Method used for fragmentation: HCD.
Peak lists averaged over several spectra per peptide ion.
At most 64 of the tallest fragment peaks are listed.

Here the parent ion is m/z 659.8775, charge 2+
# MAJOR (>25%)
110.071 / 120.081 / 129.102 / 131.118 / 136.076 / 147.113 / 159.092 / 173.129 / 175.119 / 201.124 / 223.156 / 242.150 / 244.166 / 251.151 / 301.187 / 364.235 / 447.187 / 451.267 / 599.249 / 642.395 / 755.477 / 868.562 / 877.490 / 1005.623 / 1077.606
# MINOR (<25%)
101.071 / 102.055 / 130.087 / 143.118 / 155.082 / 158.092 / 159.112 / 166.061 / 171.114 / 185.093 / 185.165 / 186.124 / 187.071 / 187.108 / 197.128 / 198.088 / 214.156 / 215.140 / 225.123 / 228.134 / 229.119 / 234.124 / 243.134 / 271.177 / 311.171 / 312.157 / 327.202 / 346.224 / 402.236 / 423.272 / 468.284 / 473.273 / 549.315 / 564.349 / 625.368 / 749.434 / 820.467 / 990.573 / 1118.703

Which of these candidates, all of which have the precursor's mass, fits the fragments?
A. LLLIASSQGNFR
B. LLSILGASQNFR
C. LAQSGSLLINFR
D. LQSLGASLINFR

Option D.

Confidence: almost certain
Fragment annotation: 101.071 immonium Q | 120.081 immonium F | 158.092 y1-NH3 | 175.119 y1 | 214.156 a2 | 225.123 b2-NH3 | 242.150 b2 | 301.187 a3 | 311.171 b3-H2O | 312.157 b3-NH3 | 549.315 y4 | 749.434 y6 | 820.467 y7 | 877.490 y8 | 990.573 y9 | 1077.606 y10